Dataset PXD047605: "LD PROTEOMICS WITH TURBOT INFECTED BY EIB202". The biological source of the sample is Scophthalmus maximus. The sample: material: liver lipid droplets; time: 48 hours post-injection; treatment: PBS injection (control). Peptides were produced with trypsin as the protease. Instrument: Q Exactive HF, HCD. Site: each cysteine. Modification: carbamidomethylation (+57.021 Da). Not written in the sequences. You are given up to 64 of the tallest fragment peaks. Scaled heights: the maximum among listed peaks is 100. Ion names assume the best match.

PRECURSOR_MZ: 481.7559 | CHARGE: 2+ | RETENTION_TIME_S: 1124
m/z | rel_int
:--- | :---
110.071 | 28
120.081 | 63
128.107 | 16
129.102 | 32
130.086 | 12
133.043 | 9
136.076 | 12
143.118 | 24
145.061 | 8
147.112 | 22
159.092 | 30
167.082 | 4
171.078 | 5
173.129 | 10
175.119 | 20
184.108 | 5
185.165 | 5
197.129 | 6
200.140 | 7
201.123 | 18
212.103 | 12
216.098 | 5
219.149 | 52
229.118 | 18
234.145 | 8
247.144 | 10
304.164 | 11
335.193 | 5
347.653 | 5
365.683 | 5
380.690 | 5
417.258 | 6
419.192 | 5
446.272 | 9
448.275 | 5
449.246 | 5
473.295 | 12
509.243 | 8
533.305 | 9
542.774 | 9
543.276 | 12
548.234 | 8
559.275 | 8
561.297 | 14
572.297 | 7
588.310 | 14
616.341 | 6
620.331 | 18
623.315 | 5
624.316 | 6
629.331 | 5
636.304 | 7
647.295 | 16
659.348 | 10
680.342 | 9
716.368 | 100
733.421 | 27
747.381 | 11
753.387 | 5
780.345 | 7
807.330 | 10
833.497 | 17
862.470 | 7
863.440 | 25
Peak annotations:
  175.119 y1 +R
  588.310 y5
  659.348 y6 +A
  716.368 y7 +G
  863.440 y8 +F
  247.144 b2 +VF
  304.164 b3 +G
  219.149 a2
  120.081 imm(F)
Potential peptides:
1. VFGADIQGR (99%)
Modified residues: none | Chemical formula: C42H67N13O13 | Error: -0.9 ppm | Cleavages seen: 5 of 8 | Order taken from the database: D5-G8